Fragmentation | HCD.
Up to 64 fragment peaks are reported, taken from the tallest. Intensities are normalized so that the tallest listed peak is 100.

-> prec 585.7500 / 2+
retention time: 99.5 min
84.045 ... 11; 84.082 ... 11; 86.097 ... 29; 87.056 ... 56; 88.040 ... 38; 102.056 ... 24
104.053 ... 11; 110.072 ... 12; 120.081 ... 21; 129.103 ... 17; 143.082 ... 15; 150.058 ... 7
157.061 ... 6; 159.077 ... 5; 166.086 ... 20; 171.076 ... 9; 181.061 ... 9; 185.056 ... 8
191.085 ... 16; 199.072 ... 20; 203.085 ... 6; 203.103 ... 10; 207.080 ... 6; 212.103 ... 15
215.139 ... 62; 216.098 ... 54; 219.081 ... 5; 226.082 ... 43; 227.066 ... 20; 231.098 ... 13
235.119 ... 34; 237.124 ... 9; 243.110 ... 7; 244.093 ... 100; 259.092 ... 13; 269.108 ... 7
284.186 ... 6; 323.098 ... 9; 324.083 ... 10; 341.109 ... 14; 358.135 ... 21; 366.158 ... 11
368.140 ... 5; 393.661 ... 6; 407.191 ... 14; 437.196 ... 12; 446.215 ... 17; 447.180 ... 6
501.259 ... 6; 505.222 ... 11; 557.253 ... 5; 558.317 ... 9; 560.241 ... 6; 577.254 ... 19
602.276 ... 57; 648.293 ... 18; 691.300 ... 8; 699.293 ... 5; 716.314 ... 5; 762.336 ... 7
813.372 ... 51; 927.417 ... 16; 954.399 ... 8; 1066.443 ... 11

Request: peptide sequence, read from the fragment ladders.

Converting the precursor at m/z 585.7500 (2+) to neutral mass gives 1169.485 Da.

y ladder from the C-terminus, baseline water + proton = 19.018:
y1 166.086: +147.068 = F
y2 237.124: +71.038 = A
y4 505.222: +268.098 = a gap (could be H + M, in either order)
y5 602.276: +97.054 = P
y6 716.314: +114.038 = N
y7 813.372: +97.058 = P
y8 927.417: +114.045 = N
Step from the last y ion to MH+: 243.08 = a gap (could be D + Q, or E + N, in either order)

b-ion series, N-terminus onward, starting at 1.007 (a proton):
b2 244.093: +243.086 = a gap (could be D + Q, or E + N, or G + W, in either order)
b3 358.135: +114.042 = N

Together the steps give <243.086>NPNP<268.098>AF, with each open stretch written as its mass.

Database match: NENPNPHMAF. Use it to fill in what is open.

- NE: calculated 243.086, observed 243.086
- HM: calculated 268.099, observed 268.098
Whole peptide: calculated 1169.492 Da, measured 1169.485.

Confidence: probable
Fragment annotation:
m/z 84.045: Imm-E-H2O
m/z 87.056: a1
m/z 102.056: Imm-E
m/z 104.053: Imm-M
m/z 110.072: Imm-H
m/z 120.081: Imm-F
m/z 166.086: y1
m/z 203.085: internal MA
m/z 212.103: internal NP
m/z 216.098: a2
m/z 226.082: b2-H2O
m/z 227.066: b2-NH3
m/z 235.119: internal PH
m/z 237.124: y2
m/z 244.093: b2
m/z 269.108: internal HM
m/z 341.109: b3-NH3
m/z 358.135: b3
m/z 366.158: internal PHM
m/z 393.661: b7-NH3^2
m/z 407.191: y7^2
m/z 437.196: internal PHMA
m/z 446.215: internal PNPH
m/z 505.222: y4
m/z 577.254: internal PNPHM
m/z 602.276: y5
m/z 648.293: internal PNPHMA
m/z 699.293: y6-NH3
m/z 716.314: y6
m/z 813.372: y7
m/z 927.417: y8